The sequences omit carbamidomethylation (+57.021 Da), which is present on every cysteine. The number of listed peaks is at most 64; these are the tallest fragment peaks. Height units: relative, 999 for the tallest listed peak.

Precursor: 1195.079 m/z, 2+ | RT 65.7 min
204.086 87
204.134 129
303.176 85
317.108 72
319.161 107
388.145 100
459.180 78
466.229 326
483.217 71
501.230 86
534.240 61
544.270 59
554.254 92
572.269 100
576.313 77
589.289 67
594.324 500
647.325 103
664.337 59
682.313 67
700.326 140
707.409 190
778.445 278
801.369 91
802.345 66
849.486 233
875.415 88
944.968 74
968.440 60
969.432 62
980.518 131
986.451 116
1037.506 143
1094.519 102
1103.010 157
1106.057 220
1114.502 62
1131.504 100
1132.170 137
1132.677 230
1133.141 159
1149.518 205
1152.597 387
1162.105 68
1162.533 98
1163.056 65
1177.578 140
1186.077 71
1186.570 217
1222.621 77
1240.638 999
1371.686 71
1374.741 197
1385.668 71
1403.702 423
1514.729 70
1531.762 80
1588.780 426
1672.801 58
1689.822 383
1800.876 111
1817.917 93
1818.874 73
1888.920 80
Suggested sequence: LAGGSDAQTGQYPYMAAIKFDGK, 99%
Mods: none | Chemical formula: C106H161N27O34S | Calculated monoisotopic mass: 2388.1420 Da | Share of listed intensity explained: 69% | Bond coverage: 16 of 22 | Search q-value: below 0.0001 | Source protein: Peptidase S1 domain-containing protein (100114610, A0A7M7IQW6) | Organism: Nasonia vitripennis | Measured neutral mass: 2388.143 Da | Residues whose order the peaks leave open: L1-A2, G3-D6, P13-Y14, G22-K23
Peak annotations: 204.134 y2, 317.108 int. GGSD, 319.161 y3, 466.229 y4, 483.217 b6-18, 501.230 b6, 534.240 int. PYMAA, 544.270 a7, 554.254 b7-18, 572.269 b7, 576.313 y5-18, 594.324 y5, 647.325 int. PYMAAI, 682.313 b8-18, 700.326 b8, 707.409 y6, 778.445 y7, 801.369 b9, 849.486 y8, 944.968 y17(2+), 968.440 b11-18, 969.432 b11-17, 980.518 y9, 986.451 b11, 1103.010 y21(2+), 1131.504 b12-18, 1149.518 b12, 1186.077 parent-18(2+), 1186.570 parent-17(2+), 1222.621 y11-18, 1240.638 y11, 1403.702 y12, 1514.729 y13-17, 1531.762 y13, 1588.780 y14, 1672.801 y15-17, 1689.822 y15, 1800.876 y16-17, 1888.920 y17

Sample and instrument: The sample was sourced from Nasonia vitripennis. Protease used: trypsin. The mass spectrometer was Q Exactive HF.